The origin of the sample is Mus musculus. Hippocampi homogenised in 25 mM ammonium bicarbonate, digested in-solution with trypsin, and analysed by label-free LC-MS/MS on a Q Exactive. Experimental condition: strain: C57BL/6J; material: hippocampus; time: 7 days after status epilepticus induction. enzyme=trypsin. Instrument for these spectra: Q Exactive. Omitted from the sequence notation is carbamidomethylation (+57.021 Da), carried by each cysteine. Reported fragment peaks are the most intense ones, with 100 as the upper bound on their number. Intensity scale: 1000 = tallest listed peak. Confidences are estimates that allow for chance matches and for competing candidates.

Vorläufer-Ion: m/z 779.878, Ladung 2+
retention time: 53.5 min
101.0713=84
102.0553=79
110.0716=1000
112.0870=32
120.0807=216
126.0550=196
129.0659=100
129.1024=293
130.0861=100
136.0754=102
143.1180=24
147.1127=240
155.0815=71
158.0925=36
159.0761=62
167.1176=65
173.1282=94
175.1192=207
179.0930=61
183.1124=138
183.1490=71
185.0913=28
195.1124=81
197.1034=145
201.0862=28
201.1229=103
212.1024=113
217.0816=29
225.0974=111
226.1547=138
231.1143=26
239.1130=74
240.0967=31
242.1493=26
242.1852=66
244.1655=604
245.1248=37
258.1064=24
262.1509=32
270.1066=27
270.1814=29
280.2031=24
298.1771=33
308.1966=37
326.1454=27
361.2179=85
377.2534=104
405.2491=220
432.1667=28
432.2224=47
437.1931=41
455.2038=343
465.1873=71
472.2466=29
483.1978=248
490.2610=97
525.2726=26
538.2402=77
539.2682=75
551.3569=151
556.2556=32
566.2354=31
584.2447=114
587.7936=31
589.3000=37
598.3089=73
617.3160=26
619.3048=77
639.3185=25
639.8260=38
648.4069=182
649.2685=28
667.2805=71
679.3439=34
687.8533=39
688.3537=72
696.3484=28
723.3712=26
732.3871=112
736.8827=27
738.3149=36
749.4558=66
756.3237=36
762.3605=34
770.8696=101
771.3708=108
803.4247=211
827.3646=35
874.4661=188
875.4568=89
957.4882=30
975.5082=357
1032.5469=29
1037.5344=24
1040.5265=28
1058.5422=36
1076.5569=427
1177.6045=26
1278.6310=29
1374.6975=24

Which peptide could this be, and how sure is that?
[-17.0265]-QFSHTTAALEEVSR 99%

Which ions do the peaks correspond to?
immonium Q (101.0713) | immonium E (102.0553) | immonium H (110.0716) | immonium R-NH3 (112.0870) | immonium F (120.0807) | y1-NH3 (158.0925) | y1 (175.1192) | int(SH-CO) (197.1034) | int(SH) (225.0974) | a2 (231.1143) | int(HT) (239.1130) | y2-NH3 (245.1248) | y2 (262.1509) | int(SHT) (326.1454) | y3 (361.2179) | a4 (455.2038) | b4-H2O (465.1873) | y4-H2O (472.2466) | b4 (483.1978) | y4 (490.2610) | b5-H2O (566.2354) | b5 (584.2447) | y11-H2O(2+) (598.3089) | y5 (619.3048) | b6-H2O (667.2805) | y6 (732.3871) | b7-H2O (738.3149) | b7 (756.3237) | prec-H2O(2+) (770.8696) | prec-NH3(2+) (771.3708) | y7 (803.4247) | b8 (827.3646) | y8 (874.4661) | y9 (975.5082) | y10-H2O (1058.5422) | y10 (1076.5569)

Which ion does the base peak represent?
You are looking at immonium H at m/z 110.0716, which corresponds to the immonium ion of histidine.

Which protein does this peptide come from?
Reticulon-3 (Rtn3, Q9ES97), residues 301 to 314.